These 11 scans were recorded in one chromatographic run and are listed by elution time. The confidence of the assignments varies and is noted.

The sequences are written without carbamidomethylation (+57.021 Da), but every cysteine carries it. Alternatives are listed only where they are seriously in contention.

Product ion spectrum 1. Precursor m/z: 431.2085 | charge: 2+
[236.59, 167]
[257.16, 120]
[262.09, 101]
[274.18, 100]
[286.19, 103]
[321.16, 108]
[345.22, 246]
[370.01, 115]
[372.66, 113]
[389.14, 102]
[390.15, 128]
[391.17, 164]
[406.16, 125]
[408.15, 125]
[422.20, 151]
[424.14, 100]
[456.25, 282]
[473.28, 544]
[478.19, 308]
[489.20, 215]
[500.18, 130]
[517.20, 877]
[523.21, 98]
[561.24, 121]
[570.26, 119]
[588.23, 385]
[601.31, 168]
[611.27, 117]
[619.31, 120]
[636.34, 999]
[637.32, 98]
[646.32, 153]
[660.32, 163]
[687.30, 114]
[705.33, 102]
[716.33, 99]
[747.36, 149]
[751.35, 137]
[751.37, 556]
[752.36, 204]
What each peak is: y2 at 274.18 | y3 at 345.22 | y4 at 473.28 | y5 at 636.34 | b3 at 389.14 | b4 at 517.20 | b5 at 588.23 | b6 at 687.30 | y2-17 at 257.16 | y4-17 at 456.25 | y5-17 at 619.31 | y6-17 at 716.33 | b4-17 at 500.18 | a4 at 489.20 | parent-18^2 at 422.20
Rank 1: QD(-h2o)YQAVR
Probability correct: 0.75
Runners-up: none found
Observed mass: 860.402 Da

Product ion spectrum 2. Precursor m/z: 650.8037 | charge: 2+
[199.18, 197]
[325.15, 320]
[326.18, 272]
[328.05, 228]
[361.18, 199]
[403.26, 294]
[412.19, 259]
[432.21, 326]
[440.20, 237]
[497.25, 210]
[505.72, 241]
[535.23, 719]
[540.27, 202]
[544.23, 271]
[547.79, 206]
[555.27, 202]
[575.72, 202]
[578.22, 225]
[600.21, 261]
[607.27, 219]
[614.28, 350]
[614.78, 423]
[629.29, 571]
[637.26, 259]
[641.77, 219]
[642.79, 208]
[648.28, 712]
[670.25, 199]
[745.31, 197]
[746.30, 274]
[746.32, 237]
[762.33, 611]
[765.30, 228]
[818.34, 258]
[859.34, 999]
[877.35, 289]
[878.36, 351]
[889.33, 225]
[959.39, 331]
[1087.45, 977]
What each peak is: y3 at 361.18 | y4 at 432.21 | y7 at 762.33 | y8 at 859.34 | y7-17 at 745.31 | y10-17^2 at 535.23 | internal QVD(-h2o) at 325.15
Rank 1: TIQVD(-h2o)NTDAEGR
Probability correct: 0.35
Runners-up: none found
Observed mass: 1299.593 Da

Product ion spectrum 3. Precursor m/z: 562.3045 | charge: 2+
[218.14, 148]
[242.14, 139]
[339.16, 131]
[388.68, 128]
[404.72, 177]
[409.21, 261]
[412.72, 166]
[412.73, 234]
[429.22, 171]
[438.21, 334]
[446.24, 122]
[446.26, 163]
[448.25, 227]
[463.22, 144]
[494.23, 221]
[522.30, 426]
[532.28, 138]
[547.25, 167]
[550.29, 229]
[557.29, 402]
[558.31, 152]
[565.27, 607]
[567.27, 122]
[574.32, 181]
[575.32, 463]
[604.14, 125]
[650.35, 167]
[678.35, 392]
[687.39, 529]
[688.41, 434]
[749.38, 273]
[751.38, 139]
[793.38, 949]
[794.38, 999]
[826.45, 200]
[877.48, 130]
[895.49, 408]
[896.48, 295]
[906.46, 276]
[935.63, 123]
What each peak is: y2 at 218.14 | y4 at 446.26 | y5 at 574.32 | y6 at 687.39 | y7^2 at 412.73 | y8 at 895.49 | y8^2 at 448.25 | b5 at 550.29 | b6 at 678.35 | b7 at 793.38 | b8 at 906.46 | y5-17 at 557.29 | y8-18 at 877.48 | b5-18 at 532.28 | b7-17^2 at 388.68 | a5 at 522.30 | a6 at 650.35 | internal HLQD at 494.23
Rank 1: DLAHLQDLAK
Probability correct: 0.99
Runners-up: none found
Monoisotopic mass: 1122.6033 Da; Observed mass: 1122.594 Da; Stretches of unproven order: D1-L2, A9-K10

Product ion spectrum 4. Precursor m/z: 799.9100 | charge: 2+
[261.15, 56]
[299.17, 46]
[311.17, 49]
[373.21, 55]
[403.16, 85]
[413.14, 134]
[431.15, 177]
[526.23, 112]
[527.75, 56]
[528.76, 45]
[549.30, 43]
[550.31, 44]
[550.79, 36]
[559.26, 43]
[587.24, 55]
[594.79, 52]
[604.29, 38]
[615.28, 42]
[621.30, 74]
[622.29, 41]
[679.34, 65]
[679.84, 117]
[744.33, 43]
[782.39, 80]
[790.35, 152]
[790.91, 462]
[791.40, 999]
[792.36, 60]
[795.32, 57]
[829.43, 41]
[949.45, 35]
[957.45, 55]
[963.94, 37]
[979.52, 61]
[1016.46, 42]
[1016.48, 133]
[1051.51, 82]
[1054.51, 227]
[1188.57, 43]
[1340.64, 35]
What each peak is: no ion series assigned
Rank 1: unknown
Observed mass: 1597.805 Da

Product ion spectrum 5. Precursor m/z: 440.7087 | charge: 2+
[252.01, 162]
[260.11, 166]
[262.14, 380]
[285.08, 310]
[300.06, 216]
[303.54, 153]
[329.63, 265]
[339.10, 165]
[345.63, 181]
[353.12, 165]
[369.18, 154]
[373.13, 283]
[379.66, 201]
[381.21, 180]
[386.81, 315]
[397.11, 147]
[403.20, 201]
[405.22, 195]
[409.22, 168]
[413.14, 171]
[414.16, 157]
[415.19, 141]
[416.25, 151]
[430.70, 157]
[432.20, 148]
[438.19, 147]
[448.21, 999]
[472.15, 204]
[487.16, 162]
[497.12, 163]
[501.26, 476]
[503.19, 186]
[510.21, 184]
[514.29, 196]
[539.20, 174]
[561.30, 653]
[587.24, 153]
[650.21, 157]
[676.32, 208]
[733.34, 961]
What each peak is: y2 at 262.14 | y3 at 448.21 | y4 at 561.30 | y5 at 676.32 | y6 at 733.34 | b4-18 at 415.19 | parent-17^2 at 432.20
Rank 1: FGDIWDK
Probability correct: 0.99
Runners-up: none found
Monoisotopic mass: 879.4127 Da; Observed mass: 879.403 Da; Stretches of unproven order: D6-K7

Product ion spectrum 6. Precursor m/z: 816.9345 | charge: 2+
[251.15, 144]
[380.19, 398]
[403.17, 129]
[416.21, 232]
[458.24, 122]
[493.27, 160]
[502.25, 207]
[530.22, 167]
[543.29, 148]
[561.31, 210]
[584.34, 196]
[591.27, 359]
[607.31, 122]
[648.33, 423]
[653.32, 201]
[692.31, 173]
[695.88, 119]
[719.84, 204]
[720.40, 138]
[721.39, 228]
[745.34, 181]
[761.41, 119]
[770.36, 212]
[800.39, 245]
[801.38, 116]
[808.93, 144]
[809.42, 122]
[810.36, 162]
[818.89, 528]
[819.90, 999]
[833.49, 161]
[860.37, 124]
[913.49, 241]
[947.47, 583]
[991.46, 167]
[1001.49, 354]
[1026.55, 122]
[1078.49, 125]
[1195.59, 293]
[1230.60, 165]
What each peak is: y6 at 800.39 | y7 at 913.49 | y8 at 1026.55 | y11^2 at 695.88 | b3 at 380.19 | b4 at 493.27 | b5 at 607.31 | b6 at 720.40 | b7 at 833.49 | b12-17^2 at 721.39
Rank 1: ELHINLIPNK(carb)QDR
Probability correct: 0.90
Runners-up: none found
Monoisotopic mass: 1631.8744 Da; Observed mass: 1631.854 Da; Stretches of unproven order: E1-L2, P8-R13

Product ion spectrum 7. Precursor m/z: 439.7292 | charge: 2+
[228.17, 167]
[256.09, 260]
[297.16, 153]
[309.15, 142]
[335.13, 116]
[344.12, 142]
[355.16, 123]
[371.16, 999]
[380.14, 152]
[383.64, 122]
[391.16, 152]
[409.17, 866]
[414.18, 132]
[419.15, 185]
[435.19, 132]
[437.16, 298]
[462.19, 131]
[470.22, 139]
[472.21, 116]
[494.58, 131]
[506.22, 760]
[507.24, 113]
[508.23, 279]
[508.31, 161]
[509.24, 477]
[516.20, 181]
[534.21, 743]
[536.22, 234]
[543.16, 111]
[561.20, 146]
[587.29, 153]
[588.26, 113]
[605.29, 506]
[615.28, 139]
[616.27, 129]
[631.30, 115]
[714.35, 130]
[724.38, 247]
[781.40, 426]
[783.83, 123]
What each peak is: y4 at 508.31 | y6 at 724.38 | y7 at 781.40 | b4 at 371.16 | b5 at 534.21 | y2-18 at 228.17 | b5-18 at 516.20 | b6-18 at 615.28 | b7-18 at 714.35 | a5 at 506.22 | internal GTDY at 437.16
Rank 1: PGTDYVVK
Probability correct: 0.95
Runners-up: none found
Monoisotopic mass: 877.4545 Da; Observed mass: 877.444 Da; Stretches of unproven order: T3-D4, V6-K8

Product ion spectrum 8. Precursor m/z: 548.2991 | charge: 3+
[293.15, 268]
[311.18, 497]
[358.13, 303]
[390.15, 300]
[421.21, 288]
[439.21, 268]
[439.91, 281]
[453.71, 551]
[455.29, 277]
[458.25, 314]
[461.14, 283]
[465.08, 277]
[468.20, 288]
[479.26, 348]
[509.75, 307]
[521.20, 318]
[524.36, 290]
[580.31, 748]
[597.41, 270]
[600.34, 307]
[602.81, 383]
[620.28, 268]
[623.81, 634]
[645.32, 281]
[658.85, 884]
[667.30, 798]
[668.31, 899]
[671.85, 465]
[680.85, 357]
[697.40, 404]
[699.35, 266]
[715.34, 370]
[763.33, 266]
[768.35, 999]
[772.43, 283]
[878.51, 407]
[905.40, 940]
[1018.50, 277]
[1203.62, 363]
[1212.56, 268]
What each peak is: y3 at 439.21 | y5 at 667.30 | y6 at 768.35 | y7 at 905.40 | y8 at 1018.50 | y8^2 at 509.75 | y10^2 at 623.81 | y13^2 at 772.43 | y2-17 at 293.15 | y3-18 at 421.21 | y11-17^2 at 671.85 | b12-17^2 at 658.85 | internal PMEY at 521.20
Rank 1: VAIIGK(carb)IHTPMEYK
Probability correct: 0.80
Runners-up: (carb)-VAIIGKIHTPMEYK (prob. 0.05)
Too few site-determining ions to place the modification firmly.
Observed mass: 1641.875 Da

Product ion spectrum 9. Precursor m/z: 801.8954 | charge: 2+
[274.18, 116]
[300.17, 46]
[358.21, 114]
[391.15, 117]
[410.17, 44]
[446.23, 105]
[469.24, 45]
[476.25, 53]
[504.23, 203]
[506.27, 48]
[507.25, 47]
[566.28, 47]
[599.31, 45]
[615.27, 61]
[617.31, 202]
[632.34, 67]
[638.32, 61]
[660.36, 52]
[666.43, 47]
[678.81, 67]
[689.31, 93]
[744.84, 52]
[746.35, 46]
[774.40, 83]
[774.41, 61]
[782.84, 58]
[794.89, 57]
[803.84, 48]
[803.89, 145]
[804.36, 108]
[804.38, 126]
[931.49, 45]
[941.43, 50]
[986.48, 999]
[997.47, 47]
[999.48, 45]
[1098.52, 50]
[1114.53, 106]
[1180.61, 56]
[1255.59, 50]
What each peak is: y2 at 274.18 | y4 at 446.23 | y6 at 660.36 | y7 at 774.41 | y9 at 986.48 | y10 at 1114.53 | b3 at 358.21 | b5 at 617.31 | b5-18 at 599.31 | internal MMQ at 391.15 | internal LMMQ at 504.23
Rank 1: LLMMQPDNTIGDVR
Probability correct: 0.90
Runners-up: none found
Monoisotopic mass: 1601.7905 Da; Observed mass: 1601.776 Da; Stretches of unproven order: L1-M3, P6-D7, T9-I10, G11-D12, V13-R14

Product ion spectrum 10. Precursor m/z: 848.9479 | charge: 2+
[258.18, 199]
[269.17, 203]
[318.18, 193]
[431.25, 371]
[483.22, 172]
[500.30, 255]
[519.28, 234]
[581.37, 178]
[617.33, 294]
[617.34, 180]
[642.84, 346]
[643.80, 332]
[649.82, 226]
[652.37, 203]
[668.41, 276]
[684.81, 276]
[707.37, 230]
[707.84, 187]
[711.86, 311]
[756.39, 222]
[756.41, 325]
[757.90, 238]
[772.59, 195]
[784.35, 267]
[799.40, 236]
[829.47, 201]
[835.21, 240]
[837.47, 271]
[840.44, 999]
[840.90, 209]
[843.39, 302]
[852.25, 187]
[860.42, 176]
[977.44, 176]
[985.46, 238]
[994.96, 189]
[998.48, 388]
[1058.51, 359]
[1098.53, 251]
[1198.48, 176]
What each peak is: y3 at 318.18 | y4 at 431.25 | y5 at 617.34 | y7 at 860.42 | y9 at 1098.53 | y11^2 at 649.82 | y14^2 at 799.40 | b5 at 500.30 | b8 at 837.47 | y7-17 at 843.39 | b6-18 at 581.37 | a3 at 258.18 | parent-17^2 at 840.44
Rank 1: VSVLTVTHQDWLNGK
Probability correct: 0.99
Runners-up: none found
Monoisotopic mass: 1695.8944 Da; Observed mass: 1695.881 Da; Stretches of unproven order: S2-L4, T7-H8, Q9-D10, N13-K15

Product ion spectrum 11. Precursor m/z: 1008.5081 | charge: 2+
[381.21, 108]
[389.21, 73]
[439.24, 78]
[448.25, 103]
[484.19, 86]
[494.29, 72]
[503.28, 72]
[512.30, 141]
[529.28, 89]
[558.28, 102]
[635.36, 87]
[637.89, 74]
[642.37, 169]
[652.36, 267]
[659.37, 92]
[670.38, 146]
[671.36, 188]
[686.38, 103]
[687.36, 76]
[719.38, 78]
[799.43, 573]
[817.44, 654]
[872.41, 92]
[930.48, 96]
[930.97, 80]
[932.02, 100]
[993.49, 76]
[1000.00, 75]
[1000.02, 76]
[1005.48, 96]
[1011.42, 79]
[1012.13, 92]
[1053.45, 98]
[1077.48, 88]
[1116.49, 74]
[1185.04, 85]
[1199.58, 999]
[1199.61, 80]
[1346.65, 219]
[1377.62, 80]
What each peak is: y9 at 1005.48 | y11 at 1199.58 | y12 at 1346.65 | b7 at 670.38 | b8 at 817.44 | b7-18 at 652.36 | b8-18 at 799.43 | a7 at 642.37 | parent-17^2 at 1000.00
Rank 1: ATPSVTLFPPSSEELQANK
Probability correct: 0.45
Runners-up: ASPTVTLFPPSSEELQANK (prob. 0.10)
More than one peptide fits the precursor and some of the fragments.
Observed mass: 2015.002 Da

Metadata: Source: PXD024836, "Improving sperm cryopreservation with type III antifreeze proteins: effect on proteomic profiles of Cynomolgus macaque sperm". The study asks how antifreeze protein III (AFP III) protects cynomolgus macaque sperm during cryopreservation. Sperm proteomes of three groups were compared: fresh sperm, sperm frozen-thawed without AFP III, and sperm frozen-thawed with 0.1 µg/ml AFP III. The enzyme used for digestion was trypsin. The instrument in this experiment was timsTOF Pro.